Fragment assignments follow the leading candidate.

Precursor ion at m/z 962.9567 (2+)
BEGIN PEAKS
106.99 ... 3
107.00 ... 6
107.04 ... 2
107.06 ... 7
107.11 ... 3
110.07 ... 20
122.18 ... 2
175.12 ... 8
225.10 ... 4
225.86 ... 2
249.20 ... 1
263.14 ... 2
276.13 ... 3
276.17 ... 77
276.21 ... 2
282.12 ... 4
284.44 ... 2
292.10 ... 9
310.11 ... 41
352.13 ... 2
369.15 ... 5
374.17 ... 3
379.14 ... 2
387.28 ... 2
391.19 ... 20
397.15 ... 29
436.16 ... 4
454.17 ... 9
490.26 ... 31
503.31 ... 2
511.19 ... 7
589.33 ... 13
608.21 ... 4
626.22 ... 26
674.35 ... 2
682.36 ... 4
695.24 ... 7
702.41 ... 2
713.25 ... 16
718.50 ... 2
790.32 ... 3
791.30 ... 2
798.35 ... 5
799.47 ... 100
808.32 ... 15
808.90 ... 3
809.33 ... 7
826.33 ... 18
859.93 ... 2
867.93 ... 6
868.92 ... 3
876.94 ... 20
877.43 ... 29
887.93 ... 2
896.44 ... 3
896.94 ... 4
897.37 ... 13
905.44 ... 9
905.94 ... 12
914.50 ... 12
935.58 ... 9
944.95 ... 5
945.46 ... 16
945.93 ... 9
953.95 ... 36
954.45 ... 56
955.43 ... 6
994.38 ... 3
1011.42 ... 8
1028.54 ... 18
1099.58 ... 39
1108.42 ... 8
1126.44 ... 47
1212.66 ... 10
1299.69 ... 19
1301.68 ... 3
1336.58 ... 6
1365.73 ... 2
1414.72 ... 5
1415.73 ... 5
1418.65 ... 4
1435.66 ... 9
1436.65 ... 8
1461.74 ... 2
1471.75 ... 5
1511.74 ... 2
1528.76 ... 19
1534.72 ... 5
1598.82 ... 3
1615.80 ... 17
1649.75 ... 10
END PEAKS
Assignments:
ion	m/z
y1	175.12
y2	276.17
y3	391.19
y4	490.26
y5	589.33
y6	702.41
y7	799.47
y8	914.50
y9	1028.54
y10	1099.58
y11	1212.66
y12	1299.69
y13	1414.72
y14	1471.75
y15	1528.76
y16	1615.80
y17^2	876.94
y18^2	905.44
b3	310.11
b4	397.15
b5	454.17
b6	511.19
b7	626.22
b8	713.25
b9	826.33
b10	897.37
b11	1011.42
b12	1126.44
b14	1336.58
b15	1435.66
b16	1534.72
b17	1649.75
y3-17	374.17
y15-17	1511.74
y17-18^2	867.93
y18-18^2	896.44
y18-17^2	896.94
b3-18	292.10
b4-18	379.14
b5-18	436.16
b7-18	608.21
b8-18	695.24
b9-18	808.32
b11-17	994.38
b12-18	1108.42
a3	282.12
a4	369.15
prec-18^2	953.95
prec-17^2	954.45
HS internal	225.10
immonium H	110.07
y17^2 M+1	877.43
y18^2 M+1	905.94
y13 M+1	1415.73
ID: DGHSGGDSIANDPLVVDTR
Certainty: 99%
Could also be: none
Theoretical neutral mass: 1923.8922 Da
Precursor error: +3.4 ppm
Intensity explained: 86%
From protein: Rhodanese-related sulfurtransferase (SAMN02745219_00175, A0A1M6AJZ1)

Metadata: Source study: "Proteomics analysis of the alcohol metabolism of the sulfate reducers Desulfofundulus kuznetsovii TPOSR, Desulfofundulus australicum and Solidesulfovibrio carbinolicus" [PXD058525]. For digestion, trypsin was used. Fragmentation by HCD; spectra measured on Orbitrap Exploris 480.